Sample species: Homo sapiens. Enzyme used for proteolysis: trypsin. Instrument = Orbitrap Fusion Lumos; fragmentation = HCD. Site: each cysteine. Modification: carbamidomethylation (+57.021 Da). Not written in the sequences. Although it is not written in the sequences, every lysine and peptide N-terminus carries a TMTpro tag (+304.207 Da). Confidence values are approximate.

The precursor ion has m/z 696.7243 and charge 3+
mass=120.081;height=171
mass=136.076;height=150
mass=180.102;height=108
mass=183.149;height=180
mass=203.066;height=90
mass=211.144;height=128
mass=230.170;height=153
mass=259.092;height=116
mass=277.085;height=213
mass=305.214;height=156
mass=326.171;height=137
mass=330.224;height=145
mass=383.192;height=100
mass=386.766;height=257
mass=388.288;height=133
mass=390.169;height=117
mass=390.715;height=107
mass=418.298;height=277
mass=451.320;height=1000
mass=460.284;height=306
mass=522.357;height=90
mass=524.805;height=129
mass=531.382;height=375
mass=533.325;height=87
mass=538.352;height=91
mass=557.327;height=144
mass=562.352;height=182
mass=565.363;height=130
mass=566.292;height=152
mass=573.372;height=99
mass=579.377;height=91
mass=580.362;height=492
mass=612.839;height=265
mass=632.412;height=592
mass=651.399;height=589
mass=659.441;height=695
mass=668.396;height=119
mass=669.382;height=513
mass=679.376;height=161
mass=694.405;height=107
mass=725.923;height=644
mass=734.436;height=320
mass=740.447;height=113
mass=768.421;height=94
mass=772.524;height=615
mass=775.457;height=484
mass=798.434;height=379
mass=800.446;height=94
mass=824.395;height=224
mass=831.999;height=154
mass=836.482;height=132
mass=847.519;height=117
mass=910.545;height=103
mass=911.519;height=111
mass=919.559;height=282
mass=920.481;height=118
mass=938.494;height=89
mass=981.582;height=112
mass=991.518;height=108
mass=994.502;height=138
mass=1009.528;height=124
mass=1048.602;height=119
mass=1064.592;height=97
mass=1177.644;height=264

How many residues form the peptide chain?
12 residues in total.

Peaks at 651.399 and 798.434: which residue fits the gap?
The difference is 147.035, which corresponds to methionine (M) with oxidation, residue mass 147.035.

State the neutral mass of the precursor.
It comes to 2087.151 Da, via (m/z − 1.00728) × 3.

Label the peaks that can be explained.
451.320 → y1 +K
580.362 → y2 +E
651.399 → y3 +A
798.434 → y4 +M[+15.9949]
911.519 → y5 +I
418.298 → b1 +L
531.382 → b2 +I
659.441 → b3 +Q
772.524 → b4 +L
919.559 → b5 +M[+15.9949]
1048.602 → b6 +E
1177.644 → b7 +E
562.352 → y2-H2O
734.436 → y4-CH4SO
390.715 → y4-H2O^2
847.519 → y5-CH4SO
390.169 → internal LM[+15.9949]E
305.214 → cleaved tag

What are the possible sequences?
1. LIQLM[+15.9949]EEIM[+15.9949]AEK - 99%